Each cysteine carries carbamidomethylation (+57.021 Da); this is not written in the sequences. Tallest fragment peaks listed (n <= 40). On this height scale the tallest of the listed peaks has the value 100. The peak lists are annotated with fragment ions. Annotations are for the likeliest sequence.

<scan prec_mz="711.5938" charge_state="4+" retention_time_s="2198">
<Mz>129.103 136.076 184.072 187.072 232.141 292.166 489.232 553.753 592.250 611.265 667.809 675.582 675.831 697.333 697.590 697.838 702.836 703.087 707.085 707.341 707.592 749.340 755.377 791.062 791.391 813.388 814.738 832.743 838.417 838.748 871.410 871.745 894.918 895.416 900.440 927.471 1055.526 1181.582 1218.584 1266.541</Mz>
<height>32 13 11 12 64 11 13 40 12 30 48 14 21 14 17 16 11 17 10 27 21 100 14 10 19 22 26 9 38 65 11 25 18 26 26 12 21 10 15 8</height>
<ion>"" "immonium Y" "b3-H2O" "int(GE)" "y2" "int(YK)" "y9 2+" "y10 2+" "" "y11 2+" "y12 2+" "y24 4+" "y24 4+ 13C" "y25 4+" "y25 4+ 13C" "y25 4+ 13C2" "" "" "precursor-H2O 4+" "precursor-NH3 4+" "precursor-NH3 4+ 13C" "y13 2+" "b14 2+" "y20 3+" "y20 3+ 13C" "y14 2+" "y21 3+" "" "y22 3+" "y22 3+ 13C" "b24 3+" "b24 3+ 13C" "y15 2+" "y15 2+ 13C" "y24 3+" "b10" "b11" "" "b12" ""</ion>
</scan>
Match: GSGEAAQRGLQYKYLDESSGGWRDGR
How sure: almost certain
Modified residues: none
Calculated monoisotopic mass: 2842.3383 Da
Mass error: +2.7 ppm
Intensity explained: 89%
Cleavages seen: 14 of 25
Taxon: Homo sapiens
Neutral mass: 2842.346 Da
Residues whose order the peaks leave open: G3-E4, Q7-L10, S18-D24, G25-R26

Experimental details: Sample: Homo sapiens. Protease used: trypsin. These are HCD spectra.